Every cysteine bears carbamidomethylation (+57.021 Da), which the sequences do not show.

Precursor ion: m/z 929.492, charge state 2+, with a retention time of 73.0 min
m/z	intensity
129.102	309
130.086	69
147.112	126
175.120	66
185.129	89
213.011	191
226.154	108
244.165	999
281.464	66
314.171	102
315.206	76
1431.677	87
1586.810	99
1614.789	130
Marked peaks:
ion	m/z
y1 +K	147.112
y2 +P	244.165
y3 +A	315.206
b2 +AL	185.129
b3 +E	314.171
b15	1614.789
y1-H2O	129.102
y1-NH3	130.086
y2-H2O	226.154
a15	1586.810
Ranked matches:
1. ALEIAQAARFDDELAPK (90%)
Monoisotopic mass: 1856.9632 Da; Matched intensity: 84%; Bonds covered: 5 of 16; Neutral mass: 1856.969 Da; Order taken from the database: A1-L2, I4-L14

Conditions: Organism(s): Microbacterium sp. LEw-1055. The sample: strain: Viu22. Enzyme used for proteolysis: trypsin. Instrument for these spectra: Q Exactive HF.